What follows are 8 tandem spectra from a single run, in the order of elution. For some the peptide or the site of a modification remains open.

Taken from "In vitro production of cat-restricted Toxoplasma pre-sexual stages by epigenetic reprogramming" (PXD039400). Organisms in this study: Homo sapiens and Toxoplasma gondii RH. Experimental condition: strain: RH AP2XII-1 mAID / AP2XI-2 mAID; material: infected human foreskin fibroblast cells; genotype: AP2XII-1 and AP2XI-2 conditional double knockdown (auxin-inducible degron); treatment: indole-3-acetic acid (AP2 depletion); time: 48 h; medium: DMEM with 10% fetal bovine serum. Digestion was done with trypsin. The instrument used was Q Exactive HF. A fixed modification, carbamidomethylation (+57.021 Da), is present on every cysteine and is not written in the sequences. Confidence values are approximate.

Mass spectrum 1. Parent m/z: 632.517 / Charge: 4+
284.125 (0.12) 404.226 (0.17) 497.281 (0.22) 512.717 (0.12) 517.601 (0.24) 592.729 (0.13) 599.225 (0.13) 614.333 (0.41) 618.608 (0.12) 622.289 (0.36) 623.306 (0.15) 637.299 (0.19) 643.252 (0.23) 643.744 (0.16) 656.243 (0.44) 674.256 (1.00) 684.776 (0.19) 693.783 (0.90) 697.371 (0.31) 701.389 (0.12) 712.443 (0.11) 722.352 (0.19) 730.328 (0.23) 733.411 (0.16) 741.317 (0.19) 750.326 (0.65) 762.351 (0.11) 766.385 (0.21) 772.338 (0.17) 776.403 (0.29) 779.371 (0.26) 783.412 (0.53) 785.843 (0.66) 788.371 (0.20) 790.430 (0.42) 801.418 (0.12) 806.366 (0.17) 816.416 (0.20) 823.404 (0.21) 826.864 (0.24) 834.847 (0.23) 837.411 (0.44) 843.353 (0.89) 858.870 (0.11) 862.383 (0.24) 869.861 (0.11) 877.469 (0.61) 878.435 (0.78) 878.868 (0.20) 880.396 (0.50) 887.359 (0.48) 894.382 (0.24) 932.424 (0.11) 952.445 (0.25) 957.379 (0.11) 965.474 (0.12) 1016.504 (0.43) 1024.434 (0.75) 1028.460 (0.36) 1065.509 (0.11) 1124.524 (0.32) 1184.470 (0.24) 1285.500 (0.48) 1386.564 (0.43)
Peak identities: 497.281 (y5), 772.338 (y7 +CD), 887.359 (y8 +D), 1024.434 (y9 +H), 512.717 (y9^2+), 1184.470 (y10 +C), 592.729 (y10^2+), 1285.500 (y11 +T), 643.252 (y11^2+), 1386.564 (y12 +T), 693.783 (y12^2+), 750.326 (y13^2+ +L), 785.843 (y14^2+ +A), 843.353 (y15^2+ +D), 878.868 (y16^2+ +A), 618.608 (y17^3+ +P), 674.256 (b7), 957.379 (b10 +PAD), 684.776 (y12-H2O^2+), 741.317 (y13-H2O^2+), 834.847 (y15-NH3^2+), 869.861 (y16-H2O^2+), 599.225 (b6-H2O), 656.243 (b7-H2O), 284.125 (PAD internal)
Likeliest peptide: QCN(deam)GVGGPADALTTCHDCDGHGVK
Confidence in the match: 0.98
Observed mass: 2526.039 Da

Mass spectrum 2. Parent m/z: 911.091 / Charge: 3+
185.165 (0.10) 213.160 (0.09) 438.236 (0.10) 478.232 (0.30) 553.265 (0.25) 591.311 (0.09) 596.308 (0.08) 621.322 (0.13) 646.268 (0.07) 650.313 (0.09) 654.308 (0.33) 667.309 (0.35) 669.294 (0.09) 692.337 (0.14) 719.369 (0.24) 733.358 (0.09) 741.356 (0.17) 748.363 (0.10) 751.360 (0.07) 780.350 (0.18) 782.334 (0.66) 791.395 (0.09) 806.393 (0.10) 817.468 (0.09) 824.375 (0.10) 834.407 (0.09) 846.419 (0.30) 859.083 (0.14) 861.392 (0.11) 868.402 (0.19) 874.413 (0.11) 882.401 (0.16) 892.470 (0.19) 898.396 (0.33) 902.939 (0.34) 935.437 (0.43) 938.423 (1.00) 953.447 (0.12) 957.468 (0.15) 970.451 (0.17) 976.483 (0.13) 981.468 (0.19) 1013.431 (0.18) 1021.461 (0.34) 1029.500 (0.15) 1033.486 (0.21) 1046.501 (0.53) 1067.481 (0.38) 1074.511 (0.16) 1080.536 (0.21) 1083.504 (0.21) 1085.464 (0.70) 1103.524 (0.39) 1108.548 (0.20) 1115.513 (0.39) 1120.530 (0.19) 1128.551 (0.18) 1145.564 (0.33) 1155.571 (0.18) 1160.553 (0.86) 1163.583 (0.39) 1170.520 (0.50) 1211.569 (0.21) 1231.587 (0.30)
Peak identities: 692.337 (y5), 935.437 (y7 +GW), 1160.553 (y9 +PQ), 596.308 (b6), 970.451 (b10), 1170.520 (b12 +AE), 898.396 (b18^2+), 861.392 (y6-NH3), 953.447 (b10-NH3)
Likeliest peptide: RGPIGDTGDTAETQGNPQGWTTWER via the M+1 peak
Confidence in the match: 0.65
Alternatives: something else (prob. 0.35)
Observed mass: 2730.251 Da (M+1 peak)

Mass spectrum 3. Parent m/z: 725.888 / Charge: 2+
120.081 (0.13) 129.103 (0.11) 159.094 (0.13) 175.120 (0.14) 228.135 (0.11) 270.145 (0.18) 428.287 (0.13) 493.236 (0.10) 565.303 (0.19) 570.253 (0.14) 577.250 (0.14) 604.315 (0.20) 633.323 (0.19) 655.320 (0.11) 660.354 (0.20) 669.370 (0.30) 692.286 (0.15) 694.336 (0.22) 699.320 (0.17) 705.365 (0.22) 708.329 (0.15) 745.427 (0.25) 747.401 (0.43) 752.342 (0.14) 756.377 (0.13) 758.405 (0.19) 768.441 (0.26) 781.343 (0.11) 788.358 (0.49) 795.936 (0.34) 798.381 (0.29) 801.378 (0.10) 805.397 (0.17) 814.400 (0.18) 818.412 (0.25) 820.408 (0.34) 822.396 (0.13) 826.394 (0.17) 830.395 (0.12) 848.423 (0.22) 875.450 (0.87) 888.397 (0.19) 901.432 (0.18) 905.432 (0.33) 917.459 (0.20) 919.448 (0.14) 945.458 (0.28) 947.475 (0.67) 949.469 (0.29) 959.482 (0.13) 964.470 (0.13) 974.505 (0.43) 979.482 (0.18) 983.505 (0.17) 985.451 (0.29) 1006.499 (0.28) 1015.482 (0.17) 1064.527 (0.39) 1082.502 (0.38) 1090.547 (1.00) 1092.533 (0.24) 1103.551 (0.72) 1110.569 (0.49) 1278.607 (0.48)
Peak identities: 669.370 (y6), 768.441 (y7 +V), 270.145 (b2 +(fo)-LQ), 570.253 (b5 +AND), 129.103 (y1-H2O), 979.482 (b9-H2O)
Likeliest peptide: (fo)-LQANDIVSQHLGK
Confidence in the match: 0.40
Alternatives: something else (prob. 0.60)
Observed mass: 1449.761 Da

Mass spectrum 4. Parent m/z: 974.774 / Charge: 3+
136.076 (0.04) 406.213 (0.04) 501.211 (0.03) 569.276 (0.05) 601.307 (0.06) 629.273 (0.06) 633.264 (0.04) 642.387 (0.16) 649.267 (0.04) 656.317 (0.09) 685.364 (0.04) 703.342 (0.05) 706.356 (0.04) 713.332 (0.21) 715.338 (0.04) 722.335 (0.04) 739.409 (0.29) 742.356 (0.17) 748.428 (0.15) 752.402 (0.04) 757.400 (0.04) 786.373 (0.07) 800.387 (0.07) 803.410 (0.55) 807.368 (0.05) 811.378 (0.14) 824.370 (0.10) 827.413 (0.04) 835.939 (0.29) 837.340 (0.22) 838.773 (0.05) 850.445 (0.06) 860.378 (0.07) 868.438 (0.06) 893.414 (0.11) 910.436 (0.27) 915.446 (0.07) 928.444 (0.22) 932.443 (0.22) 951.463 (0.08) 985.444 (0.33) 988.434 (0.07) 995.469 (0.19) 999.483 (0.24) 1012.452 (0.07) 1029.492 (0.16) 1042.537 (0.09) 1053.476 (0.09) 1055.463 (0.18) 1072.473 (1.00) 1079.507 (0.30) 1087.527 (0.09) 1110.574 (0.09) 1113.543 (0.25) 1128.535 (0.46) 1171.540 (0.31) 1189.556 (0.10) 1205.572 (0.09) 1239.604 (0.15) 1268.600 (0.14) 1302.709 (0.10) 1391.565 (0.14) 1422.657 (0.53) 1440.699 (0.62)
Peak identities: 406.213 (y3 +MQK), 569.276 (y4 +Y), 656.317 (y5 +S), 713.332 (y6 +G), 985.444 (y9 +GSQ), 1072.473 (y10 +S), 1171.540 (y11 +V), 752.402 (b6), 1239.604 (b11), 824.370 (y7-NH3), 1055.463 (y10-NH3), 951.463 (b8-NH3), 988.434 (b18-NH3^2+), 136.076 (imm Y)
Likeliest peptide: VKDFVYSEGVDMESYVSGSQGSYMQK via the M+2 peak
Confidence in the match: 0.90
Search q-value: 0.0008
Observed mass: 2921.300 Da (M+2 peak)

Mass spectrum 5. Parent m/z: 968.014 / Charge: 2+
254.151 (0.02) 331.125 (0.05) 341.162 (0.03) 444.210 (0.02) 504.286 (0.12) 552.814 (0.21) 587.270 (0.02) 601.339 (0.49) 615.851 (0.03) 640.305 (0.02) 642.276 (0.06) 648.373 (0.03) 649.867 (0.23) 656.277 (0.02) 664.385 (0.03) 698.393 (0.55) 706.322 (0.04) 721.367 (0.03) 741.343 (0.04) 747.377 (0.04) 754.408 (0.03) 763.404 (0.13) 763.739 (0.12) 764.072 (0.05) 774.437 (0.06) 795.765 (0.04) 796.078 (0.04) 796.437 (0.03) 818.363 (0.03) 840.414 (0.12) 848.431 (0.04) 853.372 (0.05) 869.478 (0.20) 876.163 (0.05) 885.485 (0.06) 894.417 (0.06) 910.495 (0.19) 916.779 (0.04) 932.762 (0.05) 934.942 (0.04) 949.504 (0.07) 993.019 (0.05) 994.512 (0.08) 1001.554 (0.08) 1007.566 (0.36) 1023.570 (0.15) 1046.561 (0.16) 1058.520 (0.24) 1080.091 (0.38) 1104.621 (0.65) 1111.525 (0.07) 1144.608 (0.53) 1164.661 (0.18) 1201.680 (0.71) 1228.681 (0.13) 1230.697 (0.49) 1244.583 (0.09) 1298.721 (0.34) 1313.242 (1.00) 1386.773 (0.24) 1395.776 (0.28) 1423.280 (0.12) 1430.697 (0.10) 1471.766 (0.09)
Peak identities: 869.478 (y9), 1228.681 (y12 +M(ox)LV), 664.385 (y13^2+ +V), 331.125 (b3 +TND), 444.210 (b4 +I), 853.372 (b7 +YVM(ox))
Likeliest peptide: TNDIYVM(ox)LVSSAHGVALK via the M+1 peak
Confidence in the match: 0.25
Alternatives: QGSKPASGVPSSRAGAGHRK (prob. 0.25); something else (prob. 0.50)
More than one peptide fits the precursor and some of the fragments.
Observed mass: 1934.013 Da (M+1 peak)

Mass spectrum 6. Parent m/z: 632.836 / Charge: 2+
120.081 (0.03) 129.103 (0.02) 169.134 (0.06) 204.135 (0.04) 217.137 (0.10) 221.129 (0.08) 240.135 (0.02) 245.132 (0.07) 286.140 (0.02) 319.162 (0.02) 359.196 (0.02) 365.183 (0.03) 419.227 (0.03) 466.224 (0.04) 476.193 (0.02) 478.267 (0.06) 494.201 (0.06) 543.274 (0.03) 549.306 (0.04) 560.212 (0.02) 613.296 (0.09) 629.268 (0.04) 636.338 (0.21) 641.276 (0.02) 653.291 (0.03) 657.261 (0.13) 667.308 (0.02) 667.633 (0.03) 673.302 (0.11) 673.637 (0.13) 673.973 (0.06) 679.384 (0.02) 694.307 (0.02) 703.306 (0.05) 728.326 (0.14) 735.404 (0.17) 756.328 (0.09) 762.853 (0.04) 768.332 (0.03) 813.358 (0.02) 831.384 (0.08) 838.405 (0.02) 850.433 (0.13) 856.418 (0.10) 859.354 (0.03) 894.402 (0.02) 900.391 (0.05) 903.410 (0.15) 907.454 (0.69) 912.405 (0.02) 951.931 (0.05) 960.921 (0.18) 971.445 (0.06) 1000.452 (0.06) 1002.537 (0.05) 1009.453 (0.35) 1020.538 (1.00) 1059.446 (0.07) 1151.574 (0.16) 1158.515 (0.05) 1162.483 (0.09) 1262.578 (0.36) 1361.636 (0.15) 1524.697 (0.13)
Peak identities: 365.183 (y2 +W(diox)K), 478.267 (y3 +L), 549.306 (y4 +A), 636.338 (y5 +S), 735.404 (y6 +V), 850.433 (y7 +D), 907.454 (y8 +G), 1020.538 (y9 +L), 1151.574 (y10 +M), 245.132 (b2 +LM), 129.103 (y1-H2O), 217.137 (a2), 286.140 (LGD internal)
Likeliest peptide: LMLGDVSALW(diox)K
Confidence in the match: 0.90
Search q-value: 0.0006
Observed mass: 1263.657 Da

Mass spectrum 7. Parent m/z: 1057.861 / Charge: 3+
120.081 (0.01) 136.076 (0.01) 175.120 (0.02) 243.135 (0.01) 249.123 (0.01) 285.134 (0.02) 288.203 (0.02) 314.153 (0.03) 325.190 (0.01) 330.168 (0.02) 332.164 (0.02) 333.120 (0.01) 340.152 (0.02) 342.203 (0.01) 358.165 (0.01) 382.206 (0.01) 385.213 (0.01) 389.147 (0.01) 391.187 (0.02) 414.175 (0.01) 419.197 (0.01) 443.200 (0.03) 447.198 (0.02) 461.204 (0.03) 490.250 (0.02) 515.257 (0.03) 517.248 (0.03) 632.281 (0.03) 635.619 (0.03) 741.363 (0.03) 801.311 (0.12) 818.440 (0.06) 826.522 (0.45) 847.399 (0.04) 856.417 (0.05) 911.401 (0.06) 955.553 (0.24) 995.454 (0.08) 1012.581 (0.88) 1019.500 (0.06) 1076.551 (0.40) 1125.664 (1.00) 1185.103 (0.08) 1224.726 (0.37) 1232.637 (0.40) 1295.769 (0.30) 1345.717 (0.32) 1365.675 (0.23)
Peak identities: 175.120 (y1 +R), 818.440 (y8), 1076.551 (y12), 1232.637 (y14 +GV), 1345.717 (y15 +L), 332.164 (b3 +MSL), 461.204 (b4 +E), 314.153 (b3-H2O), 443.200 (b4-H2O), 330.168 (SLE internal), 342.203 (LEV internal), 136.076 (imm Y)
Likeliest peptide: MSLEVSGVGDVLESHDGILGVGSGGPYAVAAAR via the M+1 peak
Confidence in the match: 0.60
Alternatives: something else (prob. 0.40)
Observed mass: 3170.561 Da (M+1 peak)

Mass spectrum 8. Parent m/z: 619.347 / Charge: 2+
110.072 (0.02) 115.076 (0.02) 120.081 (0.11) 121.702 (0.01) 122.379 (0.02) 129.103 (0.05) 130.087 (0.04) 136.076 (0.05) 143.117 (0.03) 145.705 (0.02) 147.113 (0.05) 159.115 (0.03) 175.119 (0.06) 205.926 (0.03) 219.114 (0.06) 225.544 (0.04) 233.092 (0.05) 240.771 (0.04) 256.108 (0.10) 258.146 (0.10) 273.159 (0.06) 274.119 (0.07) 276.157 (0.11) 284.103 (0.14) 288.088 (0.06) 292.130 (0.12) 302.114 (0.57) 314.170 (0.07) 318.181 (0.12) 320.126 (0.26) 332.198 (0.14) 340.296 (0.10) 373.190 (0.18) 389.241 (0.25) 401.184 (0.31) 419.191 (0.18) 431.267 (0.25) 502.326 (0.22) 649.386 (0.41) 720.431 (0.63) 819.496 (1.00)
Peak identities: 147.113 (y1 +K), 276.157 (y2 +E), 389.241 (y3 +L), 502.326 (y4 +L), 649.386 (y5 +F), 720.431 (y6 +A), 819.496 (y7 +V), 233.092 (b2 +(fo)-FG), 320.126 (b3 +S), 419.191 (b4 +V), 129.103 (y1-H2O), 130.087 (y1-NH3), 258.146 (y2-H2O), 302.114 (b3-H2O), 401.184 (b4-H2O), 292.130 (a3), 219.114 (AF internal), 318.181 (VAF internal), 332.198 (AFL internal), 431.267 (VAFL internal), 120.081 (imm F)
Likeliest peptide: (fo)-FGSVVAFLLEK
Confidence in the match: 0.85
Alternatives: something else (prob. 0.15)
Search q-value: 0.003
Observed mass: 1236.679 Da